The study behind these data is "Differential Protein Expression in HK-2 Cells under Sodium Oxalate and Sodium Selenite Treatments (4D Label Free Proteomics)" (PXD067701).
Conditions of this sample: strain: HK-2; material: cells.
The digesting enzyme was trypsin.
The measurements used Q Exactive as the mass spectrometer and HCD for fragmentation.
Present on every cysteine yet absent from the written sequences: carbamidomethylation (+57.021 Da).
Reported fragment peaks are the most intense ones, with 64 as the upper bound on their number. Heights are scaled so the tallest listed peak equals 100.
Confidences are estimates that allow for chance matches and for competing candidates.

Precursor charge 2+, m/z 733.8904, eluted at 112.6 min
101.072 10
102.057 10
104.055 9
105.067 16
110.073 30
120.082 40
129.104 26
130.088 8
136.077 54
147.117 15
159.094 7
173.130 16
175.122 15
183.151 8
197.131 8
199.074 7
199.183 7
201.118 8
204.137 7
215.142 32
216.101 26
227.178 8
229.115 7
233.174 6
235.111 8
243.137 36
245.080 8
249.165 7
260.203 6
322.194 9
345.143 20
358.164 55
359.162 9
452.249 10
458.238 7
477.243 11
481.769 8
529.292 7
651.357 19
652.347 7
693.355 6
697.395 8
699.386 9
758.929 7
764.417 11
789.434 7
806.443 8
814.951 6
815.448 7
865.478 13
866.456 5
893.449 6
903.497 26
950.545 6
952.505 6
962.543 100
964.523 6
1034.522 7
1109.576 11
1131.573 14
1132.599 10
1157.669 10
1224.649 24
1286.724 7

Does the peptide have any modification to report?
No, none.

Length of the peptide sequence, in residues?
12 residues in total.

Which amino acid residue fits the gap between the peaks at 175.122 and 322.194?
The separation is 147.072, consistent with phenylalanine (F) at residue mass 147.068.

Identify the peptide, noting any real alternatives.
LEDFPTISLEFR - confident, 99%

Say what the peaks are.
- y1+ +R, 175.122
- y2+ +F, 322.194
- y5+ +SLE, 651.357
- y6+ +I, 764.417
- y7+ +T, 865.478
- y8+ +P, 962.543
- y8++, 481.769
- y10+ +DF, 1224.649
- b2+ +LE, 243.137
- b3+ +D, 358.164
- a2+, 215.142
- int SLEF, 477.243
- Imm-E, 102.057
- Imm-F, 120.082

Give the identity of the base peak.
Assignment for m/z 962.543: y8+, i.e. the last 8 residues (PTISLEFR), charge 1+.

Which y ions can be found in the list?
y1, y2, y5, y6, y7, y8 and y10.

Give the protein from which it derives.
Squalene synthase (FDFT1, P37268), residues 122 to 133.

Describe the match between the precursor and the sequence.
Taking 733.8799 as the calculated m/z, the error equals +14.3 ppm.